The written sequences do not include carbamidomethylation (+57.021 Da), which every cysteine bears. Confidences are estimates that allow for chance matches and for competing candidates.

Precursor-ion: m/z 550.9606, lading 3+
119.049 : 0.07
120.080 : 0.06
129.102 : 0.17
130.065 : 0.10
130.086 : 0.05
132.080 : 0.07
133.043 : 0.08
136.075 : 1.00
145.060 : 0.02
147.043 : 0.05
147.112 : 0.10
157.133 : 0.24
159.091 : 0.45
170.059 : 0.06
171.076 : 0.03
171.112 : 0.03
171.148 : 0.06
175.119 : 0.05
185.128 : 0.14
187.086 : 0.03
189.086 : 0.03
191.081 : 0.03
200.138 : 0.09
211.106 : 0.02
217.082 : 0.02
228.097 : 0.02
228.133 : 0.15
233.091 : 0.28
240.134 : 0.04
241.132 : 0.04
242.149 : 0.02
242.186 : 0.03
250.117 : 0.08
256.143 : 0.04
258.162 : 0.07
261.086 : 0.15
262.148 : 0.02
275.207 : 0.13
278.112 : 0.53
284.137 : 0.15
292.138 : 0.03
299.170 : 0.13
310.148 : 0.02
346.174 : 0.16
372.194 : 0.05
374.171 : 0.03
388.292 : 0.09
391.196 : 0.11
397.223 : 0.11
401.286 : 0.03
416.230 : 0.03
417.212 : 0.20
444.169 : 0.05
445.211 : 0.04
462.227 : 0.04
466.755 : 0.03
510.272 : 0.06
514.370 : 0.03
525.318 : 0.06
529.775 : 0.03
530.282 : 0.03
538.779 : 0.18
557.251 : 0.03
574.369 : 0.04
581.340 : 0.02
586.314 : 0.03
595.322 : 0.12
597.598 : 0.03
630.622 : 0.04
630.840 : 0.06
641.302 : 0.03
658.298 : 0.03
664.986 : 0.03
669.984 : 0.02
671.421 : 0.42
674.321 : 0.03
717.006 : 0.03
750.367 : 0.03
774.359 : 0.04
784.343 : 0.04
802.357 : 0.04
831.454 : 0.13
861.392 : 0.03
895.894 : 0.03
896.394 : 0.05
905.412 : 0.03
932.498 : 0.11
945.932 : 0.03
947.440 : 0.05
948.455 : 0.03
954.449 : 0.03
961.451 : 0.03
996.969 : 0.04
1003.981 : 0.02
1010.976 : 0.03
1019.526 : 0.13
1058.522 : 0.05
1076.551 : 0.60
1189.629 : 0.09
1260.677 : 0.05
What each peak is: 147.112 -> y1 +K; 275.207 -> y2 +K; 388.292 -> y3 +L; 574.369 -> y4 +W; 671.421 -> y5 +P; 831.454 -> y6 +C; 416.230 -> y6^2; 932.498 -> y7 +T; 466.755 -> y7^2; 1019.526 -> y8 +S; 510.272 -> y8^2; 1076.551 -> y9 +G; 538.779 -> y9^2; 1189.629 -> y10 +I; 595.322 -> y10^2; 1260.677 -> y11 +A; 630.840 -> y11^2; 278.112 -> b2 +YN; 391.196 -> b3 +L; 129.102 -> y1-H2O; 130.086 -> y1-NH3; 529.775 -> y9-H2O^2; 586.314 -> y10-H2O^2; 261.086 -> b2-NH3; 374.171 -> b3-NH3; 445.211 -> b4-NH3; 250.117 -> a2; 145.060 -> int GS; 157.133 -> int LA-CO; 171.076 -> int ST-H2O; 171.112 -> int IG; 185.128 -> int LA; 189.086 -> int ST; 200.138 -> int NL-CO; 228.133 -> int NL; 242.149 -> int AIG; 242.186 -> int LK; 256.143 -> int PW-CO; 284.137 -> int PW; 299.170 -> int NLA; 397.223 -> int PWL; 444.169 -> int CPW; 525.318 -> int PWLK; 557.251 -> int CPWL; 133.043 -> imm(C(cam)); 136.075 -> imm(Y); 159.091 -> imm(W)
Top hit: YNLAIGSTCPWLKK [confident, 99%]
Modifications: only the fixed ones | Molecular formula: C76H119N19O20S | Theoretical neutral mass: 1649.8599 Da | Error: +0.0 ppm | Intensity explained: 72% | Bond coverage: 12 of 13 | Source protein: Protein AMBP (AMBP, P02760) | Location: 45-58 | Order not shown by the fragments: Y1-N2

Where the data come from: In terms of species, the sample is from Homo sapiens. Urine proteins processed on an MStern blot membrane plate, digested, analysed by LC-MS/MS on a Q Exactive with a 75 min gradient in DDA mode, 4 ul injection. Experimental condition: material: urine; method: MStern blot, Q Exactive, 75 min gradient, DDA. Fragmentation by HCD.